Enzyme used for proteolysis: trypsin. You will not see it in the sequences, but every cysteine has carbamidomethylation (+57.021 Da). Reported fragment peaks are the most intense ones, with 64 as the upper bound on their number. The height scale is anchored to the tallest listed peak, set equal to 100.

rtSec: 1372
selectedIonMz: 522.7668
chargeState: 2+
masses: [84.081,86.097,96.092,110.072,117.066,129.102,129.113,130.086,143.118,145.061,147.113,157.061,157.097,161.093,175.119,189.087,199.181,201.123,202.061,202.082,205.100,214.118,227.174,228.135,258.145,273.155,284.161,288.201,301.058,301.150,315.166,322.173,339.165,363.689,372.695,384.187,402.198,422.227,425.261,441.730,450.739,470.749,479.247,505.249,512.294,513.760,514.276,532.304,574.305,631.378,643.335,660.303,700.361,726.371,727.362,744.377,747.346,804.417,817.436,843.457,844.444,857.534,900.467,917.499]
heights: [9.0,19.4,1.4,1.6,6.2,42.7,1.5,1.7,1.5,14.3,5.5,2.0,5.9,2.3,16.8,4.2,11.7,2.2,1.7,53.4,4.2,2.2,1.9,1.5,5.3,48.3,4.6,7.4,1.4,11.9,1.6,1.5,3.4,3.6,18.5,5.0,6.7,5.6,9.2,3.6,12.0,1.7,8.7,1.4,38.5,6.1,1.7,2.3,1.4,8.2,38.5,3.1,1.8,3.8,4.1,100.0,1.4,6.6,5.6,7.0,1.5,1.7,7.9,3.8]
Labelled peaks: 175.119 = y1+ | 288.201 = y2+ | 425.261 = y3+ | 512.294 = y4+ | 643.335 = y5+ | 322.173 = y5++ | 744.377 = y6+ | 372.695 = y6++ | 843.457 = y7+ | 422.227 = y7++ | 900.467 = y8+ | 450.739 = y8++ | 479.247 = y9++ | 145.061 = b2+ | 202.082 = b3+ | 301.150 = b4+ | 402.198 = b5+ | 726.371 = y6-H2O+ | 727.362 = y6-NH3+ | 363.689 = y6-H2O++ | 441.730 = y8-H2O++ | 384.187 = b5-H2O+ | 117.066 = a2+ | 273.155 = a4+ | 513.760 = p-H2O++ | 129.102 = int. GV-CO | 157.097 = int. GV | 201.123 = int. VT | 214.118 = int. GGV | 258.145 = int. GVT | 315.166 = int. GGVT | 86.097 = imm L/I | 110.072 = imm H | 129.113 = imm R
Best match: SGGVTMSHLR
How sure: 0.99
Molecular formula: C42H73N15O14S | Matched intensity: 84% | Backbone bonds with an ion: 9 of 9 | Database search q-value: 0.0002 | Neutral mass: 1043.519 Da